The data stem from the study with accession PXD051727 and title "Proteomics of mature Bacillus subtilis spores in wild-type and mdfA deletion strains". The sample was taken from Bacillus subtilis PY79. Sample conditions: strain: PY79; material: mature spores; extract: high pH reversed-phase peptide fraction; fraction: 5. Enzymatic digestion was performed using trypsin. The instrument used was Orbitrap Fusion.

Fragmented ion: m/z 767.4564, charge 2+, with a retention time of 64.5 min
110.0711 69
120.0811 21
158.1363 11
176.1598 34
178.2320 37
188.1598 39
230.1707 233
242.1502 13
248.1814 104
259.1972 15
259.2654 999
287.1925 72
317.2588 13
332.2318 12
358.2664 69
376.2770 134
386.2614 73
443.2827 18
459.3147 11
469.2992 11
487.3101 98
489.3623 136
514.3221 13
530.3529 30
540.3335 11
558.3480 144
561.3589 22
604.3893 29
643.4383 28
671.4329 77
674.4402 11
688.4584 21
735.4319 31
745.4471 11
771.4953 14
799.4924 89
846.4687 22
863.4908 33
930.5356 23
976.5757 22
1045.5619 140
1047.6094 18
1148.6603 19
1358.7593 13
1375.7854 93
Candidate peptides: {"(tmt)-GVTALQMDIK(tmt)": "99%"}
Chemical formula: C62[13C]8H122N14[15N]2O19S
Intensity explained: 51%
Bonds covered: 9 of 9
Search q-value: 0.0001
From protein: Polyribonucleotide nucleotidyltransferase (pnp, P50849)
Position in protein: 502-511
Neutral mass: 1532.898 Da
Order not fixed by the main ion series: none
Ions assigned: 230.1707: tag ion, 558.3480: b4, 1045.5619: b8, 489.3623: y2, 376.2770: y1, 487.3101: b3, 799.4924: b6, 671.4329: b5, 386.2614: b2, 287.1925: b1, 358.2664: a2, 863.4908: y5, 735.4319: y4, 530.3529: a4, 604.3893: y3, 643.4383: a5, 930.5356: b7, 846.4687: y5-NH3, 976.5757: y6, 1148.6603: y8, 1047.6094: y7, 259.1972: a1, 771.4953: a6, 242.1502: LQ internal, 459.3147: a3, 469.2992: b3-H2O, 540.3335: b4-H2O